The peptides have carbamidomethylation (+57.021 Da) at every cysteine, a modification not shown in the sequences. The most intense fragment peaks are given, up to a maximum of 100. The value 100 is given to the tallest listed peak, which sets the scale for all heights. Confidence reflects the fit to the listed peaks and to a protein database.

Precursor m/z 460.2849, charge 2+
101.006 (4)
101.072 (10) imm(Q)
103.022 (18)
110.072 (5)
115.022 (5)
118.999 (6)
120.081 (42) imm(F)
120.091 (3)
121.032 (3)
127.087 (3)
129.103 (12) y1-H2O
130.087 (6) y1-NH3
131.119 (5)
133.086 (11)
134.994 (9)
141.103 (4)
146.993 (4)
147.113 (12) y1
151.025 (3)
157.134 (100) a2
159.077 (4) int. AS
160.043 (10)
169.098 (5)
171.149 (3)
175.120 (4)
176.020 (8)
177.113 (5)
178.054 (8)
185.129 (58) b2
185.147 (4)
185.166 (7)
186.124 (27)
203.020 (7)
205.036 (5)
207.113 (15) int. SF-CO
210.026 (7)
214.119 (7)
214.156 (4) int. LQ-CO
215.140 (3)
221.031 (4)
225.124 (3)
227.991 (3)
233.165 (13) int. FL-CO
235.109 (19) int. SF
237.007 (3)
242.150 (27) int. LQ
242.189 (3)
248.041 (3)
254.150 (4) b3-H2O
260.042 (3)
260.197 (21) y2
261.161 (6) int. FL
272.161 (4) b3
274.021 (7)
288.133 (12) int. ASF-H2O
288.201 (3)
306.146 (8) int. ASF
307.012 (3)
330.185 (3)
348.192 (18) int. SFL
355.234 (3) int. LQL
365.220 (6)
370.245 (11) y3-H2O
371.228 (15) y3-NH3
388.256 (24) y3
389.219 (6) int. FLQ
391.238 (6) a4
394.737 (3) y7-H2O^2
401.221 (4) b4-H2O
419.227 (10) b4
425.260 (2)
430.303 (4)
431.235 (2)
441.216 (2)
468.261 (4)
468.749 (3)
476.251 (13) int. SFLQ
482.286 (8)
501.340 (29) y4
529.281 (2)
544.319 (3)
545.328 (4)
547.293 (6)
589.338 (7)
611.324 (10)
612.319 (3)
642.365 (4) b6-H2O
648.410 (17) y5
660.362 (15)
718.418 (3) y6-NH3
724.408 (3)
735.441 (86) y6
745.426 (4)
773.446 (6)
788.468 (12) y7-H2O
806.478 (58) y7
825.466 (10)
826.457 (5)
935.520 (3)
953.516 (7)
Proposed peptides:
#1 IASFLQLK	0.99
Mods: none | Monoisotopic mass: 918.5539 Da | Precursor error: +1.5 ppm | Backbone bonds with an ion: 7 of 7 | Source protein: Probable helicase with zinc finger domain (HELZ, P42694) | Observed mass: 918.555 Da | Residues whose order the peaks leave open: none

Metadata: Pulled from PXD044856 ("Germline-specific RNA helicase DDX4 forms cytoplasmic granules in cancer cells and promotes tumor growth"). The sample was obtained from Homo sapiens. Enzyme: trypsin. Instrument used: LTQ Orbitrap Elite. Fragmentation used: HCD.